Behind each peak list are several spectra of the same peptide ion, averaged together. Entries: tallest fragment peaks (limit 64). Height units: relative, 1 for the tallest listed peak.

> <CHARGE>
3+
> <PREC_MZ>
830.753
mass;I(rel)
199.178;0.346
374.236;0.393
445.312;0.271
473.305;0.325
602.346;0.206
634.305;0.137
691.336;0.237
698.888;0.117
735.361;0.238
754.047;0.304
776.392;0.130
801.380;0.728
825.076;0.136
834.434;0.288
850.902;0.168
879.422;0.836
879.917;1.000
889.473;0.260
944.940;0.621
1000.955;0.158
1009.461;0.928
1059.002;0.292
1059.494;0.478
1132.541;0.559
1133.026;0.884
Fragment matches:
199.178: a2
374.236: b3
445.312: a4
473.305: b4
602.346: b5
691.336: y13^2
801.380: y15^2
825.076: precursor-NH3^3
850.902: y16^2
879.422: y17^2
879.917: y17^2 isotope
889.473: b8
944.940: y18^2
1000.955: y19-NH3^2
1009.461: y19^2
1059.002: y20^2
1059.494: y20^2 isotope
1132.541: y21^2
1133.026: y21^2 isotope
Candidate: LLFVEMGVGYDQHGQDITAAAVR (confidence 90%)
Modified residues: none
Bond coverage: 8 of 22

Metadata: Material from Zea mays was analysed. Ion dissociation was performed by CID.